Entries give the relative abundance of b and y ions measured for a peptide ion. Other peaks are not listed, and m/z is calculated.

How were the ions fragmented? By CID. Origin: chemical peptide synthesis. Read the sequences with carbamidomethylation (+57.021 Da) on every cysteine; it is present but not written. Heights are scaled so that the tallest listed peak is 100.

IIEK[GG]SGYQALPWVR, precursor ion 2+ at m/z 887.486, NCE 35
460.267,2 [y3]
557.319,100 [y4]
598.356,4 [b4]
670.404,14 [y5]
685.388,3 [b5]
709.881,6 [y11^2]
741.441,12 [y6]
742.409,4 [b6]
774.402,7 [y12^2]
830.944,8 [y13^2]
869.499,10 [y7]
905.473,3 [b7]
1032.562,4 [y8]
1033.531,6 [b8]
1089.584,13 [y9]
1104.568,8 [b9]
1176.616,16 [y10]
1217.652,55 [b10]
1314.705,1 [b11]
1418.754,1 [y11]
1500.785,1 [b12]
1547.797,1 [y12]
1599.853,4 [b13]

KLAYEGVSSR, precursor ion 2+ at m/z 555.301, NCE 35
175.119,2 [y1]
242.186,9 [b2]
262.151,2 [y2]
313.223,7 [b3]
349.183,13 [y3]
399.193,2 [y7^2]
424.729,2 [b8^2]
448.251,10 [y4]
476.287,10 [b4]
505.273,65 [y5]
605.329,15 [b5]
634.315,54 [y6]
662.351,2 [b6]
761.419,9 [b7]
797.379,67 [y7]
848.451,2 [b8]
868.416,100 [y8]
935.483,2 [b9]
981.500,84 [y9]

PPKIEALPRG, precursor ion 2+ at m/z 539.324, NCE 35
195.113,3 [b2]
321.682,2 [y6^2]
323.208,10 [b3]
329.193,13 [y3]
436.292,5 [b4]
442.277,44 [y4]
490.798,100 [y9^2]
501.808,13 [b9^2]
513.314,28 [y5]
565.334,8 [b5]
636.372,3 [b6]
642.357,47 [y6]
749.456,10 [b7]
755.441,54 [y7]
883.536,15 [y8]
980.589,11 [y9]

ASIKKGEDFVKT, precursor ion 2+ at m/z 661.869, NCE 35
248.160,11 [y2]
347.229,2 [y3]
400.255,2 [b4]
415.224,3 [b8^2]
462.245,3 [y8^2]
488.759,3 [b9^2]
494.297,17 [y4]
526.293,5 [y9^2]
528.350,6 [b5]
538.293,15 [b10^2]
582.835,5 [y10^2]
585.372,2 [b6]
602.340,100 [b11^2]
609.324,7 [y5]
626.351,6 [y11^2]
714.414,6 [b7]
795.388,16 [y7]
829.441,22 [b8]
923.483,17 [y8]
976.510,9 [b9]
1051.578,4 [y9]
1075.578,48 [b10]

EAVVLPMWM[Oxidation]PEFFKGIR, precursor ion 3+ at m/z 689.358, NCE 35
300.155,1 [b3]
512.308,4 [b5]
570.797,1 [y9^2]
663.837,2 [y10^2]
777.883,100 [y12^2]
834.425,22 [y13^2]
883.960,13 [y14^2]
933.494,4 [y15^2]

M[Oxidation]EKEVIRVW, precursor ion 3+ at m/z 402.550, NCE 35
205.097,25 [y1]
267.615,8 [b4^2]
277.085,35 [b2]
287.179,36 [y4^2]
304.166,15 [y2]
317.149,36 [b5^2]
336.713,21 [y5^2]
373.691,26 [b6^2]
451.742,29 [b7^2]
460.267,89 [y3]
465.282,11 [y7^2]
501.276,57 [b8^2]
529.803,9 [y8^2]
534.223,29 [b4]
573.351,100 [y4]
633.291,37 [b5]
672.419,9 [y5]

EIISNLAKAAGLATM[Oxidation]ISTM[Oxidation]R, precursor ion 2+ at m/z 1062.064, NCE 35
510.234,14 [y4]
623.318,14 [y5]
670.377,29 [b6]
741.414,29 [b7]
770.354,29 [y6]
807.450,14 [b16^2]
871.401,29 [y7]
884.458,29 [y17^2]
940.546,71 [b9]
942.438,43 [y8]
975.008,14 [b19^2]
1011.583,71 [b10]
1112.544,71 [y10]
1181.689,14 [b12]
1183.581,57 [y11]
1252.726,14 [b13]
1254.618,100 [y12]
1382.713,29 [y13]
1453.750,43 [y14]

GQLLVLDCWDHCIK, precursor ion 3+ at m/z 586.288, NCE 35
186.087,7 [b2]
299.171,9 [b3]
412.255,4 [b4]
509.715,2 [y7^2]
511.324,4 [b5]
567.229,7 [y8^2]
624.408,22 [b6]
673.305,38 [y10^2]
729.847,68 [y11^2]
786.389,100 [y12^2]